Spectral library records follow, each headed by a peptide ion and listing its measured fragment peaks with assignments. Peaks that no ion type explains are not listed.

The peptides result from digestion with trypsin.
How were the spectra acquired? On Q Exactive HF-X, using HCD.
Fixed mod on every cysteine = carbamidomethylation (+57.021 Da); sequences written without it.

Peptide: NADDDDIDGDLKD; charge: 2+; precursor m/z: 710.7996
158.0948 100 a2
159.0789 7 int. AD-CO
169.0630 12 b2-NH3
186.0902 71 b2
187.0747 8 int. AD
231.0654 4 int. DD
242.1908 10 int. LK
262.1432 31 y2
284.0925 8 b3-NH3
288.0869 6 int. DGD
301.1187 11 b3
302.1047 5 int. ADD
346.0938 7 int. DDD
375.2292 27 y3
399.1224 5 b4-NH3
401.1730 9 int. DIDG
416.1512 4 b4
461.1233 9 int. DDDD
490.2625 4 y4
547.2818 27 y5
629.1835 5 b6-NH3
646.2081 5 b6
662.3105 35 y6
775.3942 16 y7
890.4219 16 y8
1005.4509 15 y9
1102.4794 4 y10-H2O
1120.4829 26 y10
1217.4918 7 y11-H2O
1235.5094 53 y11
1306.5565 6 y12
Estimated confidence: very high

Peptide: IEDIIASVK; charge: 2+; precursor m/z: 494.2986
102.0567 7 immonium E
129.1043 14 y1-H2O
130.0885 7 y1-NH3
147.1151 16 y1
215.1424 100 a2
243.1379 43 b2
246.1850 5 y2
258.1470 6 int. ASV
333.2194 18 y3
342.2080 10 int. DII
358.1661 24 b3
404.2566 24 y4
413.2439 7 int. DIIA
443.2566 4 a4
471.2529 4 b4
517.3428 25 y5
630.4240 21 y6
745.4574 85 y7
856.4874 7 y8-H2O
874.5004 56 y8
Estimated confidence: very high

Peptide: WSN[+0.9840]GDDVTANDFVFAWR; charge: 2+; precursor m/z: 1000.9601
120.0828 28 immonium F
159.0937 34 immonium W
175.1220 26 y1
201.1267 6 int. VT
246.1282 5 a2
274.1233 10 b2
288.0879 5 int. N[+0.9840]GD
318.1862 15 int. VFA
361.2039 22 y2
375.1216 6 int. SN[+0.9840]GD
403.1155 15 int. N[+0.9840]GDD
432.2414 32 y3
544.1739 10 b5-NH3
579.3119 47 y4
658.2197 6 b6-H2O
659.2067 16 b6-NH3
676.2321 5 b6
678.3806 17 y5
825.4548 28 y6
907.9194 7 y16++
940.4793 16 y7
1054.5265 39 y8
1125.5625 47 y9
1226.6132 100 y10
1325.6764 16 y11
1440.7129 12 y12
1555.7501 7 y13
1612.7631 6 y14
1727.7991 10 y15
Estimated confidence: very high